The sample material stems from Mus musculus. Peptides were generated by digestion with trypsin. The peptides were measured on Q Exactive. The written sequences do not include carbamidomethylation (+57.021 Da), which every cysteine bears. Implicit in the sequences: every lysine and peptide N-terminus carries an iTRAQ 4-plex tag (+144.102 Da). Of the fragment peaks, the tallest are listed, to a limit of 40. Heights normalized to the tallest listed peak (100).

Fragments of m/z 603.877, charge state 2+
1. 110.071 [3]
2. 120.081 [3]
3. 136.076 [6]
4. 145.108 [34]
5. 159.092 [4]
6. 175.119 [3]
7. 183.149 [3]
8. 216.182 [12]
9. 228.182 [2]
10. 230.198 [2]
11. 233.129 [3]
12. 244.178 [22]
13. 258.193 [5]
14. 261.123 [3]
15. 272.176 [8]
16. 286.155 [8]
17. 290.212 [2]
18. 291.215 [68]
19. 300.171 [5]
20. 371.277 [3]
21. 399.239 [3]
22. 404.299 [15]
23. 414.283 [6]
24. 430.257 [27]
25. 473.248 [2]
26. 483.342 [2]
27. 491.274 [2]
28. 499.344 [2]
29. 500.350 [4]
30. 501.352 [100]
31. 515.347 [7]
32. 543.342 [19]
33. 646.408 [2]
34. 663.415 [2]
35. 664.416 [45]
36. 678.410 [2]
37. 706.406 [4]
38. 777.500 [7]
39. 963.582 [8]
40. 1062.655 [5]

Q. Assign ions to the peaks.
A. 291.22: y1, 404.30: y2, 501.35: y3, 664.42: y4, 777.50: y5, 963.58: y6, 244.18: b1, 430.26: b2, 543.34: b3, 706.41: b4, 483.34: y3-H2O, 646.41: y4-H2O, 216.18: a1, 515.35: a3, 678.41: a4, 233.13: internal YP-CO, 261.12: internal YP, 272.18: internal WI-CO, 300.17: internal WI, 136.08: immonium Y, 159.09: immonium W, 145.11: intact tag

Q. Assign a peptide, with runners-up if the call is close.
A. VWIYPIK
Assignment confidence: secure

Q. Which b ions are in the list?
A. b1, b2, b3 and b4.

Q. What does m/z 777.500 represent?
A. What appears at m/z 777.500 is y5, namely the last 5 residues (IYPIK), charge 1+.

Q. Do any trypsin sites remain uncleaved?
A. Missed sites: 0.

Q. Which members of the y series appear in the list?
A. y1, y2, y3, y4, y5 and y6.